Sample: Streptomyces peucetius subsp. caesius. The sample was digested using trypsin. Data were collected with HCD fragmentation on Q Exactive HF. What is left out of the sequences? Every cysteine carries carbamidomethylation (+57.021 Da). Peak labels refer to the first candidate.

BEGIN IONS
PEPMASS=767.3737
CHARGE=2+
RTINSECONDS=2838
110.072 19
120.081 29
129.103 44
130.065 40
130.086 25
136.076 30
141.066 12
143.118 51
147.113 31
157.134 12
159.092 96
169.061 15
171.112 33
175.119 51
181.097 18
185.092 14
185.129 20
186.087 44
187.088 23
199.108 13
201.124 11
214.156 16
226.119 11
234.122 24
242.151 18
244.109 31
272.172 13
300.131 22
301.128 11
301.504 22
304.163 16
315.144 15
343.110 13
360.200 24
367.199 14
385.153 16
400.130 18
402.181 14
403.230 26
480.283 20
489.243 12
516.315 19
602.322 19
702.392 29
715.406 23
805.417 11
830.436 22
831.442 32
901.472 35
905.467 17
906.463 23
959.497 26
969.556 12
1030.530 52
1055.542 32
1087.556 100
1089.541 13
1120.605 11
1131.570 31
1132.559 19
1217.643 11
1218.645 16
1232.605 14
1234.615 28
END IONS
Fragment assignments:
y1 +R	175.12
y2 +E	304.16
y3 +V	403.23
y4 +I	516.32
y5 +W	702.39
y6 +E	831.44
y7 +Q	959.50
y8 +A	1030.53
y9 +G	1087.56
y10 +F	1234.62
b2 +AN	186.09
b3 +N	300.13
b2-NH3	169.06
imm F	120.08
imm W	159.09
Peptide call: ANNFGAQEWIVER - 0.90
Chemical formula: C68H100N20O21 | Calculated mass: 1532.7372 Da | Precursor mass error: -2.8 ppm | Share of listed intensity explained: 37% | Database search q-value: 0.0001 | Precursor neutral mass: 1532.733 Da | Order not shown by the fragments: A1-N2